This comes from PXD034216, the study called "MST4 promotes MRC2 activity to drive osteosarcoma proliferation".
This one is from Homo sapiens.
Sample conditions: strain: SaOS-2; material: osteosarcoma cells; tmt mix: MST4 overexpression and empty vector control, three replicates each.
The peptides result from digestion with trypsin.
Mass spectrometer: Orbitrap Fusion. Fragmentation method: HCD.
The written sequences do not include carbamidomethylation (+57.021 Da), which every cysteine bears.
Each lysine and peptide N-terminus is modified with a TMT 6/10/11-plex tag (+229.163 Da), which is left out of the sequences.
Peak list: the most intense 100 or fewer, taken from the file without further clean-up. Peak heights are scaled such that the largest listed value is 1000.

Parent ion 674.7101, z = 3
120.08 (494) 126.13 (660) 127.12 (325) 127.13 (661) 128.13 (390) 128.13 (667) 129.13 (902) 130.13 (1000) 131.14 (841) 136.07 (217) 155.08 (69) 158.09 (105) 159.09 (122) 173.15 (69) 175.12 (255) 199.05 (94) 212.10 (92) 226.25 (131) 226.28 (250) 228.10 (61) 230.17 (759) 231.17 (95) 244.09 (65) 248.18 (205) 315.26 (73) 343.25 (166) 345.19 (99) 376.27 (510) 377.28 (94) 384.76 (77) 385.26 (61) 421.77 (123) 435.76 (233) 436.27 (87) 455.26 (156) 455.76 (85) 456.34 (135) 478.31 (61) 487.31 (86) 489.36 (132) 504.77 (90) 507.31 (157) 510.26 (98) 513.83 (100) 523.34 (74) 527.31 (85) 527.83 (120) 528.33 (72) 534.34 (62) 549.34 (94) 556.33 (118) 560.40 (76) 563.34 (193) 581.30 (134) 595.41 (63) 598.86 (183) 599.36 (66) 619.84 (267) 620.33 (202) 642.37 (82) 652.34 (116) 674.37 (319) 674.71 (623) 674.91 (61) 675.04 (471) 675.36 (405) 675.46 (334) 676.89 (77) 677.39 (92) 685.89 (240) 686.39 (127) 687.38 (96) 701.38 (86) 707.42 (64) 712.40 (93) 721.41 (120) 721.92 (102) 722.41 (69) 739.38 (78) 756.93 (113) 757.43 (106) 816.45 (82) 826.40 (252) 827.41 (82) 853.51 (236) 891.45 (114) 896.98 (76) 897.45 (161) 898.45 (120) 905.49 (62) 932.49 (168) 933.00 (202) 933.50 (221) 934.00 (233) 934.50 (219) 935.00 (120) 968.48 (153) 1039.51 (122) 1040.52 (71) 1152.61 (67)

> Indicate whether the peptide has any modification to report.
Nope.

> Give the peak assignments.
{"175.12": "y1", "510.26": "y4", "581.30": "y5", "652.34": "y6", "739.38": "y7", "826.40": "y8", "897.45": "y9", "968.48": "y10", "1039.51": "y11", "1152.61": "y12", "343.25": "b1", "456.34": "b2", "435.76": "b5^2+", "527.83": "b7^2+", "563.34": "b8^2+", "598.86": "b9^2+", "642.37": "b10^2+", "685.89": "b11^2+", "721.41": "b12^2+", "756.93": "b13^2+", "158.09": "y1-NH3", "595.41": "b3-NH3", "853.51": "b5-NH3", "676.89": "b11-H2O^2+", "677.39": "b11-NH3^2+", "712.40": "b12-H2O^2+", "315.26": "a1", "674.71": "precursor^3+", "120.08": "F immonium", "230.17": "cleaved tag", "126.13": "reporter", "127.12": "reporter", "127.13": "reporter", "128.13": "reporter", "128.13": "reporter", "129.13": "reporter", "130.13": "reporter", "131.14": "reporter", "231.17": "cleaved tag M+1", "436.27": "b5^2+ M+1", "528.33": "b7^2+ M+1", "599.36": "b9^2+ M+1", "675.04": "precursor^3+ M+1", "686.39": "b11^2+ M+1", "721.92": "b12^2+ M+1", "722.41": "b12^2+ M+2", "757.43": "b13^2+ M+1", "827.41": "y8 M+1", "898.45": "y9 M+1", "1040.52": "y11 M+1"}

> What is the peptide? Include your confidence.
LLREELAAASSAAFSTR [99%]

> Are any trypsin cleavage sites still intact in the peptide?
Uncut after R3; total 1.